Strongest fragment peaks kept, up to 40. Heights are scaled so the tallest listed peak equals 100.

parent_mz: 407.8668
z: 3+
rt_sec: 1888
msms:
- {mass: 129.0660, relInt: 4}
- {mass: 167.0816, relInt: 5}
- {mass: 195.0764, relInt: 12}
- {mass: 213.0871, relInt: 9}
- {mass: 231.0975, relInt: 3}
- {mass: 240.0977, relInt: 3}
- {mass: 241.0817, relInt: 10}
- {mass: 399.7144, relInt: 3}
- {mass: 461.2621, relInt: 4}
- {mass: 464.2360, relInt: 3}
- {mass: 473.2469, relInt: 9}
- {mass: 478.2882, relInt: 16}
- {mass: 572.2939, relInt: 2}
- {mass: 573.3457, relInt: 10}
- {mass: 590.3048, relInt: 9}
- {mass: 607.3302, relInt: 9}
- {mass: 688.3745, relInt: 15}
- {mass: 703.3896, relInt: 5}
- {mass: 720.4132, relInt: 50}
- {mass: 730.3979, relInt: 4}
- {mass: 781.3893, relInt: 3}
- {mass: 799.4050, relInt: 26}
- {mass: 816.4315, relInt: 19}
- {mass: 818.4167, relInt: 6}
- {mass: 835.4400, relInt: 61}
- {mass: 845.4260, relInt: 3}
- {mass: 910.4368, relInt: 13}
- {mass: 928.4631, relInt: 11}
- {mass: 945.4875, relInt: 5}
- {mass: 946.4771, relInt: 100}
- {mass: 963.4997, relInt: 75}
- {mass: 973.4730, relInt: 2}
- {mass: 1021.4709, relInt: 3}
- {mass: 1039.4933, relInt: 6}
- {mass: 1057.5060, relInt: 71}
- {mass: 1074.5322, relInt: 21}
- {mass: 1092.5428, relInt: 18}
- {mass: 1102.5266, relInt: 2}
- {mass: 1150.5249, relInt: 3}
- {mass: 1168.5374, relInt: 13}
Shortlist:
  EEQQKRFEQ (prob. 98%)
PTMs: none
Elemental formula: C51H80N16O19
Backbone bonds with an ion: 5 of 8
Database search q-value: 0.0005
Protein match: Synergin gamma (SYNRG, Q9UMZ2)
Residues: 121-129
Residues whose order the peaks leave open: Q4-R6, E8-Q9
Fragment assignments: y1-18 129.0660, a2 231.0975, b2-18 241.0817, y7-18^2 473.2469, b6-18 781.3893, b6 799.4050, y6-17 818.4167, y6 835.4400, b7-18 928.4631, y7-18 945.4875, b7 946.4771, y7 963.4997, b8-18 1057.5060, y8-18 1074.5322, y8 1092.5428

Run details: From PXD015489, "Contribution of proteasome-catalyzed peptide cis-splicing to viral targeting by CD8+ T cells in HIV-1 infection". The biological source of the sample is Homo sapiens. Sample conditions: strain: C8166; material: T cell line cells; treatment: uninfected; extract: HLA class I-bound peptides (W6/32 immunoprecipitation). Prep note: protease digestion skipped. Data were collected on Orbitrap Fusion Lumos.